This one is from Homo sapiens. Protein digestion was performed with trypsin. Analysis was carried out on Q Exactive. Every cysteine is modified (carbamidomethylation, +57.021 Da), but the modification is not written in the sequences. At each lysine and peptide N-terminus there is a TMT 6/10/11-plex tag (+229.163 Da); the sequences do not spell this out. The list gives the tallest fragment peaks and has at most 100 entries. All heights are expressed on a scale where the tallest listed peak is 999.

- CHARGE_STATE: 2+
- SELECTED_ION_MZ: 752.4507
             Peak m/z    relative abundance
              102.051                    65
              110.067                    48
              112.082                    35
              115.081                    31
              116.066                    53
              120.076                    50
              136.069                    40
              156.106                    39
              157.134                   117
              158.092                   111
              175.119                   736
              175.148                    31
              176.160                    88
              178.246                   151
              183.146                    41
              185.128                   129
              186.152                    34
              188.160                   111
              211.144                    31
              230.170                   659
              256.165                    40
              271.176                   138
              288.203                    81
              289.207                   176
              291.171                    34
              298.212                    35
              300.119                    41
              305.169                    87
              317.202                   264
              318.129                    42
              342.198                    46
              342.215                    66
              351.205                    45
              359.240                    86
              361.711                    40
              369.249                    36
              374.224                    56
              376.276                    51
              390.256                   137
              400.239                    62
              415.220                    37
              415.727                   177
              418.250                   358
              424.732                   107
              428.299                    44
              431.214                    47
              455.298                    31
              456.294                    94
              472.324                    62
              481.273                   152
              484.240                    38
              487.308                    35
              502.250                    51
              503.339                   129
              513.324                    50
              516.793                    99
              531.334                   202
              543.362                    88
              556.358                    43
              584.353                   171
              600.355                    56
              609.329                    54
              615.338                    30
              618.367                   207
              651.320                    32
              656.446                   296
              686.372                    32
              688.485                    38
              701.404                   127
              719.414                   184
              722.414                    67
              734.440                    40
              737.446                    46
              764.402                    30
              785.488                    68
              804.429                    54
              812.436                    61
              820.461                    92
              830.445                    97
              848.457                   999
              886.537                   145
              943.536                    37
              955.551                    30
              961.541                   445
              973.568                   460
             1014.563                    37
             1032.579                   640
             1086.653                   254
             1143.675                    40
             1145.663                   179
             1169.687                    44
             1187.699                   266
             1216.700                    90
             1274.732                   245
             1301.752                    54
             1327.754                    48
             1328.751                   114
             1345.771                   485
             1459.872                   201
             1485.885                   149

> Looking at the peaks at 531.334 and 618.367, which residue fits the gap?
The spacing comes out at 87.033. That corresponds to serine (S), residue mass 87.032.

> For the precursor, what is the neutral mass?
Taking the proton mass 1.00728 off the m/z and then multiplying by 2 gives 1502.887 Da.

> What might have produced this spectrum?
STISTELALALR [0.99]

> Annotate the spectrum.
175.119	y1
288.203	y2
359.240	y3
472.324	y4
543.362	y5
656.446	y6
785.488	y7
886.537	y8
973.568	y9
1086.653	y10
1187.699	y11
317.202	b1
418.250	b2
531.334	b3
618.367	b4
719.414	b5
848.457	b6
961.541	b7
1032.579	b8
1145.663	b9
1216.700	b10
158.092	y1-NH3
271.176	y2-NH3
342.215	y3-NH3
455.298	y4-NH3
955.551	y9-H2O
1169.687	y11-H2O
400.239	b2-H2O
513.324	b3-H2O
600.355	b4-H2O
701.404	b5-H2O
830.445	b6-H2O
943.536	b7-H2O
1014.563	b8-H2O
289.207	a1
390.256	a2
503.339	a3
820.461	a6
157.134	int. LA-CO
185.128	int. LA
256.165	int. ALA
298.212	int. LAL
300.119	int. STE-H2O
318.129	int. STE
369.249	int. LALA
415.220	int. TELA
431.214	int. ISTE
230.170	whole tag

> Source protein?
Cytosolic Fe-S cluster assembly factor NUBP2 (NUBP2, Q9Y5Y2), residues 29 to 40.

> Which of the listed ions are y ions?
y1, y2, y3, y4, y5, y6, y7, y8, y9, y10 and y11.

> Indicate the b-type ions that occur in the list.
b1, b2, b3, b4, b5, b6, b7, b8, b9 and b10.